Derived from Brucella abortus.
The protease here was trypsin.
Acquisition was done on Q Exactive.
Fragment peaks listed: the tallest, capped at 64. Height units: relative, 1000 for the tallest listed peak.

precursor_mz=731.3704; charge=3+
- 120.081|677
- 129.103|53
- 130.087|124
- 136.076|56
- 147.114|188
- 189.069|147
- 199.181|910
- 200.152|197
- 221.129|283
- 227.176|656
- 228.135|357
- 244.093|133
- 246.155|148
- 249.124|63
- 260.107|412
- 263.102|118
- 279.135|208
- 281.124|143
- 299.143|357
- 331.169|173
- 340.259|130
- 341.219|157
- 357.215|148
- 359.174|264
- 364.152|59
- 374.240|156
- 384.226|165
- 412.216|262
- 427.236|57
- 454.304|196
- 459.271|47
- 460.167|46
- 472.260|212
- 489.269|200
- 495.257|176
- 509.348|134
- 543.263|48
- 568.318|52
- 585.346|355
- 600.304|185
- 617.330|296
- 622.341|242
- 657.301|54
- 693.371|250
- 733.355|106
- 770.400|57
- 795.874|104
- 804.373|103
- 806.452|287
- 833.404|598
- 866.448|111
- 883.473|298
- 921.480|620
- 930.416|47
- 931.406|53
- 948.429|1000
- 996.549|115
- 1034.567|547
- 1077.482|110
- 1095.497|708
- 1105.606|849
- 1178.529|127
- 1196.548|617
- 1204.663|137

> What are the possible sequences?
{"IILNMPSNITFDTDQDQVK": 0.99}

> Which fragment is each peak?
147.114 y1+ +K
374.240 y3+ +QV
489.269 y4+ +D
617.330 y5+ +Q
833.404 y7+ +TD
948.429 y8+ +D
1095.497 y9+ +F
1196.548 y10+ +T
804.373 y14++
227.176 b2+ +II
340.259 b3+ +L
454.304 b4+ +N
585.346 b5+ +M
883.473 b8+ +PSN
996.549 b9+ +I
129.103 y1-H2O+
130.087 y1-NH3+
357.215 y3-NH3+
600.304 y5-NH3+
930.416 y8-H2O+
931.406 y8-NH3+
1077.482 y9-H2O+
1178.529 y10-H2O+
795.874 y14-NH3++
568.318 b5-NH3+
866.448 b8-NH3+
199.181 a2+
221.129 int TF-CO
228.135 int LN
244.093 int DQ
249.124 int TF
263.102 int FD
341.219 int ILN
359.174 int LNM
364.152 int TFD
460.167 int DTDQ
472.260 int ILNM
120.081 imm F

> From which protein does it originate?
OmpA family protein (BruAb1_1209, Q57CT7), residues 104 to 122.

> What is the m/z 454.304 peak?
m/z 454.304 is assigned as b4+, that is, the first 4 residues (IILN), charge 1+.

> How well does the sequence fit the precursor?
m/z calculated: 731.3683. Resulting error: +2.9 ppm.

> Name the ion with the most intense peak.
m/z: 948.429 | Ion: y8+ | Description: the last 8 residues (DTDQDQVK), charge 1+